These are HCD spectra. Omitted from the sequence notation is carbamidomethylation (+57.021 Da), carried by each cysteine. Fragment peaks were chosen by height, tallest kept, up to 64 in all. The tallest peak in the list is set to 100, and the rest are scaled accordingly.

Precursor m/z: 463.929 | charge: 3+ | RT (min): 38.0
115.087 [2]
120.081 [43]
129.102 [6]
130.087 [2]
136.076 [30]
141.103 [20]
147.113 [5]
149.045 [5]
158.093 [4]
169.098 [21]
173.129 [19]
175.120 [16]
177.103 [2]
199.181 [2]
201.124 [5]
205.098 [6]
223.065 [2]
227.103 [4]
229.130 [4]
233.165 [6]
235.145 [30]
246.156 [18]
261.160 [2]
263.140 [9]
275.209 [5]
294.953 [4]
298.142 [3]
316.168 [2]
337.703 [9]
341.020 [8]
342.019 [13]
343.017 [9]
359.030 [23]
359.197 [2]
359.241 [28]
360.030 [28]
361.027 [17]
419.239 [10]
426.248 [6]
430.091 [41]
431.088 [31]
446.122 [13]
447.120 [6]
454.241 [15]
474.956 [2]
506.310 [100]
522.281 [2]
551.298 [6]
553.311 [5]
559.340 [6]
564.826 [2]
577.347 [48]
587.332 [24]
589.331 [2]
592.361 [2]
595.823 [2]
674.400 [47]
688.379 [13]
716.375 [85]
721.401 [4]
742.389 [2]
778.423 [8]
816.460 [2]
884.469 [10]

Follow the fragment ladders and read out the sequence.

The neutral mass of the precursor (m/z 463.929, 3+) is 1388.765 Da.

y series (read from the C-terminus; start 19.018, water plus a proton):
y1 175.120: +156.102 = R
y2 246.156: +71.036 = A
y3 359.241: +113.085 = L/I
y4 506.310: +147.069 = F
y5 577.347: +71.037 = A
y6 674.400: +97.053 = P
Subtract the last y ion from the whole peptide (MH+): 715.37 = residues not identified by this step

b series, read from the N-terminus, beginning at a proton (1.007):
b2 263.140: +262.133 = a gap that fits V + Y (order open)
b3 419.239: +156.099 = R
b5 587.332: +168.093 = a gap that fits A + P (order open)
b6 716.375: +129.043 = E
b8 884.469: +168.094 = a gap that fits A + P (order open)

Putting the steps together: {262.133}R{168.093}EPAFLAR. This is not a full sequence. Read L as L or I.

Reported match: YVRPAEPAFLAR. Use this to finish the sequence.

Gap 262.133 -> YV (262.132)
Gap 168.093 -> PA (168.090)
The peptide's calculated mass is 1388.756 Da.

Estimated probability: 0.99
Peak annotations:
| m/z | ion |
|---|---|
| 506.310 | y4 |
| 716.375 | b6 |
| 577.347 | y5 |
| 674.400 | y6 |
| 120.081 | F immonium |
| 136.076 | Y immonium |
| 235.145 | a2 |
| 359.241 | y3 |
| 587.332 | b5 |
| 169.098 | internal-PA |
| 141.103 | internal-PA-CO |
| 246.156 | y2 |
| 175.120 | y1 |
| 454.241 | internal-RPAE |
| 688.379 | a6 |
| 884.469 | b8 |
| 419.239 | b3 |
| 337.703 | y6²⁺ |
| 263.140 | b2 |
| 559.340 | a5 |
| 233.165 | internal-FL-CO |
| 229.130 | y2-NH3 |
| 227.103 | internal-EP |
| 158.093 | y1-NH3 |
| 298.142 | internal-PAE |
| 316.168 | internal-PAF |
| 261.160 | internal-FL |